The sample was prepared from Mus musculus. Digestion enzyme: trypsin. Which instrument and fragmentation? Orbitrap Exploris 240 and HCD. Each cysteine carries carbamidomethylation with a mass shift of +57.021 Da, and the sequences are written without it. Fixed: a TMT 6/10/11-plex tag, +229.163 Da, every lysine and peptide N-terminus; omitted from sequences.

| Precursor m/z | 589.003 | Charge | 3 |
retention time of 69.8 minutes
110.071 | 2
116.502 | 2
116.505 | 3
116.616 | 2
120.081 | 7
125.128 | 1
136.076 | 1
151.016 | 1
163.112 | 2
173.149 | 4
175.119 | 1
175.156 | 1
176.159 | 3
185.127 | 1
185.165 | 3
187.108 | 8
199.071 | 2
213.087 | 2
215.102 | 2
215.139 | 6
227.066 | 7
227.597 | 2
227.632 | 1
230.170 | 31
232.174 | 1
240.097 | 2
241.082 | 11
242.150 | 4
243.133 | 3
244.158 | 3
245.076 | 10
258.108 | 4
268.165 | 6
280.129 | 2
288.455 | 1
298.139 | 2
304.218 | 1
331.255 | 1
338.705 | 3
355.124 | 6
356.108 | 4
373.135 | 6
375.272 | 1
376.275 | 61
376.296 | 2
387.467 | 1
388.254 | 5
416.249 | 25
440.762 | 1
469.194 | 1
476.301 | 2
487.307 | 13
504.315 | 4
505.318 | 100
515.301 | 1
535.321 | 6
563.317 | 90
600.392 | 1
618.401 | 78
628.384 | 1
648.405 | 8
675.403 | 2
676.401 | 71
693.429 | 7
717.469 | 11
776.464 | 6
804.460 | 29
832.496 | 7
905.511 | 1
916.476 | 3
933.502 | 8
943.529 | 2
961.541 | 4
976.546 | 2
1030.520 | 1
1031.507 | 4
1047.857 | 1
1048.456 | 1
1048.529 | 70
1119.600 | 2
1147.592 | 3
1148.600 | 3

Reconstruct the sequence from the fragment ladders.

Taking the precursor at m/z 589.003 with its charge of 3+, we get a neutral mass of 1763.987 Da.

In the y series, reading runs from the C-terminus and begins at water plus a proton (19.018):
y1 376.275: +357.257 = K(+229.16)
y2 505.318: +129.043 = E
y3 618.401: +113.083 = L/I
y4 717.469: +99.068 = V
y5 832.496: +115.027 = D
y6 961.541: +129.045 = E
MH+ exceeds the last y ion by 803.45, corresponding to a stretch of undetermined residues

b ions in order from the N-terminus, measured from a proton (1.007):
b1 416.249: +415.242 = W with the terminal +229.16
b2 563.317: +147.068 = F
b3 676.401: +113.084 = L/I
b4 804.460: +128.059 = Q
b5 933.502: +129.042 = E
b6 1048.529: +115.027 = D
b7 1147.592: +99.063 = V
Taking water and the last b ion from MH+ leaves 599.39 = a stretch of undetermined residues

Result: WFLQEDVLEK, 1763.986 Da (calculated). The ladders do not distinguish L from I.

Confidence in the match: confident, 99%
Assigned peaks: y(1) 376.275, y(2) 505.318, y(3) 618.401, y(4) 717.469, y(5) 832.496, y(6) 961.541, b(1) 416.249, b(2) 563.317, b(3) 676.401, b(4) 804.460, b(5) 933.502, b(6) 1048.529, b(7) 1147.592, y(2)-18 487.307, y(2)-18(2+) 244.158, y(3)-18 600.392, y(6)-18 943.529, b(5)-17 916.476, b(6)-18 1030.520, b(6)-17 1031.507, a(1) 388.254, a(2) 535.321, a(3) 648.405, a(4) 776.464, a(5) 905.511, a(7) 1119.600, DV-28 internal 187.108, DV internal 215.102, LE-28 internal 215.139, ED-18 internal 227.066, QE-18 internal 240.097, LQ internal 242.150, LE internal 243.133, ED internal 245.076, QE internal 258.108, QED-18 internal 355.124, QED internal 373.135, imm F 120.081, whole tag 230.170, b(7) iso1 1148.600